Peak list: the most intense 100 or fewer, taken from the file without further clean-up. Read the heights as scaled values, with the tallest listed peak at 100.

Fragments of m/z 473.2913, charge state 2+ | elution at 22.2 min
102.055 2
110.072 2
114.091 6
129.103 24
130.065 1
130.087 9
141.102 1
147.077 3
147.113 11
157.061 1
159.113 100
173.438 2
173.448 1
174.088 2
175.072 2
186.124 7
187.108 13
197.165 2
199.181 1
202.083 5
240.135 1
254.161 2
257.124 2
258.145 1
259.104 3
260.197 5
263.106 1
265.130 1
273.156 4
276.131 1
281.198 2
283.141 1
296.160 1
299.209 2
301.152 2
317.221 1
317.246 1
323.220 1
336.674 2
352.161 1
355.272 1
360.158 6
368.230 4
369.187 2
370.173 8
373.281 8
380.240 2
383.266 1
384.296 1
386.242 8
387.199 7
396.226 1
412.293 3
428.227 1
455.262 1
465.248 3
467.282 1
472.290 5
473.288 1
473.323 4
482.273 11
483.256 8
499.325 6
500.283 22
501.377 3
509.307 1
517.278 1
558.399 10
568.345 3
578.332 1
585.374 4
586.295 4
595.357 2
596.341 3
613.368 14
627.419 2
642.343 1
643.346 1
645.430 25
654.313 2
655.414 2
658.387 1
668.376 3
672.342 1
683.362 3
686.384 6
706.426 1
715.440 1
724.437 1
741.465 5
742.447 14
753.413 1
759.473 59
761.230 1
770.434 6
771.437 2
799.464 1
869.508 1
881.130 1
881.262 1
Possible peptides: {"SVNSGKLLK": "very strong, 99%"}
Molecular formula: C41H76N12O13; Calculated mass: 944.5655 Da; Mass error: +2.7 ppm; Backbone bonds with an ion: 7 of 8; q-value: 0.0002; From protein: Alpha-protein kinase 1 (ALPK1, Q96QP1); Location: 155-163; Measured neutral mass: 944.568 Da
Identified fragments: {"129.103": "y1-18", "130.087": "y1-17", "147.113": "y1", "159.113": "a2", "174.088": "int. NS-28", "186.124": "int. GK", "187.108": "b2", "202.083": "int. NS", "259.104": "int. NSG", "260.197": "y2", "273.156": "a3", "283.141": "b3-18", "299.209": "int. GKL", "301.152": "b3", "323.220": "y6^2+", "355.272": "y3-18", "370.173": "b4-18", "373.281": "y3", "380.240": "y7^2+", "386.242": "int. SGKL", "387.199": "int. NSGK", "412.293": "int. GKLL", "473.288": "p^2+", "501.377": "y4", "558.399": "y5", "627.419": "y6-18", "645.430": "y6", "658.387": "a7", "668.376": "b7-18", "686.384": "b7", "741.465": "y7-18", "742.447": "y7-17", "759.473": "y7", "799.464": "b8"}

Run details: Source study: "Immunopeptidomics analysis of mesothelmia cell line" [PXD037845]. Biological source: Homo sapiens. The peptides under study were measured in the absence of a protease digestion step. Acquisition was done on Orbitrap Fusion.